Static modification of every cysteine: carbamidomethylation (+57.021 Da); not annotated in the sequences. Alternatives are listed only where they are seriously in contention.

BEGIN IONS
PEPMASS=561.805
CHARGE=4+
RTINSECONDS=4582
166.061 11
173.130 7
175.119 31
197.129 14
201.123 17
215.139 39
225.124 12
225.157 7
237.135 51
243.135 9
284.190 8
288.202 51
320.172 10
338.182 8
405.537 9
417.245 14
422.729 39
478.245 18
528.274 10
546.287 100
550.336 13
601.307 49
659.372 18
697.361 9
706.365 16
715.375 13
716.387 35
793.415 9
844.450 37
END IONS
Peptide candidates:
1. VHTVLISTQHTPDVGIEEIR - very strong, 99%
Chemical formula: C98H162N28O32; Calculated mass: 2243.1910 Da; Matched intensity: 71%; Backbone bonds with an ion: 11 of 19; Protein: S-adenosylmethionine synthase (NEMVEDRAFT_v1g181936, A7RTZ9); Observed mass: 2243.191 Da; Residues whose order the peaks leave open: V1-H2, V4-L5, I6-T8, Q9-D13
Labelled peaks:
ion	m/z
y1 +R	175.119
y2 +I	288.202
y3 +E	417.245
y4 +E	546.287
y5 +I	659.372
y6 +G	716.387
y12²⁺	697.361
b2 +VH	237.135
b3 +T	338.182
b5 +VL	550.336
b13²⁺	715.375
b15²⁺ +VG	793.415
y4-H2O	528.274
b3-H2O	320.172
b13-H2O²⁺	706.365
internal TV-CO	173.130
internal TV	201.123
internal IE-CO	215.139
internal IE-H2O	225.124
internal IE	243.135

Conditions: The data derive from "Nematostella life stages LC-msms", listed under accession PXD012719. The specimen is from Nematostella vectensis. Enzymatic digestion was performed using trypsin. Instrument: Q Exactive; fragmentation: HCD.